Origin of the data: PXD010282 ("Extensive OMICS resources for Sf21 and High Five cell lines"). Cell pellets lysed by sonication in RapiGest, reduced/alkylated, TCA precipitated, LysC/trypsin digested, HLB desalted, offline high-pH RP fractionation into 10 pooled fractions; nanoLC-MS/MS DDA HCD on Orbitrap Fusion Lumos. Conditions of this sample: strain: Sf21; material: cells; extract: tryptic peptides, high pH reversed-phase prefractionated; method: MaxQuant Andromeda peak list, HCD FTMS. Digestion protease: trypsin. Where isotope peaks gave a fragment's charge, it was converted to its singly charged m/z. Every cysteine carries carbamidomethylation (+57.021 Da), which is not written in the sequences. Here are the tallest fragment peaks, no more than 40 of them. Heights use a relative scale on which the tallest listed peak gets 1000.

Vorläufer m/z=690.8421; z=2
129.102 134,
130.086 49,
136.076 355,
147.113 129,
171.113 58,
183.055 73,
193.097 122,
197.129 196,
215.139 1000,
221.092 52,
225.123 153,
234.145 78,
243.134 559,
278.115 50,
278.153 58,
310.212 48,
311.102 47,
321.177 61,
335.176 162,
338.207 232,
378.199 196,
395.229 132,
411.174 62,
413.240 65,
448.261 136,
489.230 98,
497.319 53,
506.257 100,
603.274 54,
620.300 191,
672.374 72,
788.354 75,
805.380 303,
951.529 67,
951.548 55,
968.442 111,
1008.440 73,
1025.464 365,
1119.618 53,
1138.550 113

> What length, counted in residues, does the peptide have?
It contains 13 residues.

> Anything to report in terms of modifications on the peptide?
The answer is no.

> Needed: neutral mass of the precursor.
In daltons, 1379.670, from (m/z − 1.00728) × 2.

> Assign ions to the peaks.
147.113 (y1+), 234.145 (y2+), 321.177 (y3+), 378.199 (y4+), 506.257 (y5+), 620.300 (y6+), 805.380 (y8+), 968.442 (y9+), 1025.464 (y10+), 1138.550 (y11+), 243.134 (b2+), 413.240 (b4+), 129.102 (y1-H2O+), 130.086 (y1-NH3+), 489.230 (y5-NH3+), 603.274 (y6-NH3+), 788.354 (y8-NH3+), 1008.440 (y10-NH3+), 225.123 (b2-H2O+), 338.207 (b3-H2O+), 395.229 (b4-H2O+), 215.139 (a2+), 171.113 (int. LG), 193.097 (int. GY-CO), 221.092 (int. GY), 278.115 (int. YN), 136.076 (immonium Y)

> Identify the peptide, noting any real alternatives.
ELLGYNANQGSSK
Assignment confidence: 99%
Lower-ranked matches: nothing close